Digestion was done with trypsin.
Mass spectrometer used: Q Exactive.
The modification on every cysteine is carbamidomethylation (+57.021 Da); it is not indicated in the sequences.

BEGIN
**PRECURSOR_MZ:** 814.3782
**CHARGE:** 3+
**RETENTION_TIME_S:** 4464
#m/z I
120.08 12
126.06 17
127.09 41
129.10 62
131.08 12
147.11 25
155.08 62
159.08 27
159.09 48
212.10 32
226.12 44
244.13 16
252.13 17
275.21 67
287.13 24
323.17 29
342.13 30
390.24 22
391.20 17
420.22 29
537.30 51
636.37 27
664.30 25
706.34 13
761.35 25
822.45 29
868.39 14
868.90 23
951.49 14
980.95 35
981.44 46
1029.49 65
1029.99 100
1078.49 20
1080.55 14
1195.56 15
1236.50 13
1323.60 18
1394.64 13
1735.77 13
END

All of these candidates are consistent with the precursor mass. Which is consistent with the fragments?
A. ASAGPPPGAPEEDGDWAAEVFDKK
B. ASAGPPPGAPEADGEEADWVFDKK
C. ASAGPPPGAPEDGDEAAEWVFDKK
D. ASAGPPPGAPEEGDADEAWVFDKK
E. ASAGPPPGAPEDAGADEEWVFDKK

Choice E, ASAGPPPGAPEDAGADEEWVFDKK.

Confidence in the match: 0.99
Fragment annotation:
147.11 → y1+
275.21 → y2+
390.24 → y3+
537.30 → y4+
636.37 → y5+
822.45 → y6+
951.49 → y7+
1080.55 → y8+
1195.56 → y9+
1323.60 → y11+
1394.64 → y12+
1735.77 → y15+
868.39 → y15++
980.95 → y18++
1029.49 → y19++
159.08 → b2+
287.13 → b4+
706.34 → b9+
129.10 → y1-H2O+
212.10 → b3-H2O+
131.08 → a2+
127.09 → internal GP-CO
155.08 → internal GP
226.12 → internal AGP
244.13 → internal DK
252.13 → internal GPP
323.17 → internal AGPP
342.13 → internal PED
391.20 → internal FDK
420.22 → internal PPPGA
120.08 → immonium F
159.09 → immonium W
981.44 → y18++ isotope
1029.99 → y19++ isotope